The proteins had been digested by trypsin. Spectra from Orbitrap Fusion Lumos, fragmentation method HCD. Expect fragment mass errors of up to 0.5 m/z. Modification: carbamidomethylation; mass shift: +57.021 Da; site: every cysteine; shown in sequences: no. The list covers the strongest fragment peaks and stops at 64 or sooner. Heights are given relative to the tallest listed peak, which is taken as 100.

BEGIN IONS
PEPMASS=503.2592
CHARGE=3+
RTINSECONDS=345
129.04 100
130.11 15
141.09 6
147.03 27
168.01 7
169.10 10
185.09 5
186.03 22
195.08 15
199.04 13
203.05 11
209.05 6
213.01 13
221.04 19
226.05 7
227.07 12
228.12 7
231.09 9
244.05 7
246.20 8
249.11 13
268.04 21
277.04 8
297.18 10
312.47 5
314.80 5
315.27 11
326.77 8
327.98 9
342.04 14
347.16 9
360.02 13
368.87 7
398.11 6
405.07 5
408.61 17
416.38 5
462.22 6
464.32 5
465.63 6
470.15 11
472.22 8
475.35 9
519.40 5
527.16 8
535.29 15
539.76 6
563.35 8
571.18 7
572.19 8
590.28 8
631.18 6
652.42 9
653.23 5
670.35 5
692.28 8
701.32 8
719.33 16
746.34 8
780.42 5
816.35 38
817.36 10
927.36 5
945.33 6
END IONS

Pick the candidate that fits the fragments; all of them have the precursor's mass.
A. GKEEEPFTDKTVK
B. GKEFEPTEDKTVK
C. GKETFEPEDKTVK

Best fit: C

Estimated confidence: near certain, 99%
Peaks accounted for:
- y1, 147.03
- y2, 246.20
- y3, 347.16
- y4, 475.35
- y5, 590.28
- y6, 719.33
- y6++, 360.02
- y7, 816.35
- y7++, 408.61
- y8, 945.33
- b2, 186.03
- b5, 563.35
- b6, 692.28
- y1-H2O, 129.04
- y6-H2O, 701.32
- y8-H2O, 927.36
- b2-H2O, 168.01
- b2-NH3, 169.10
- b3-H2O, 297.18
- b4-H2O, 398.11
- y7 M+1, 817.36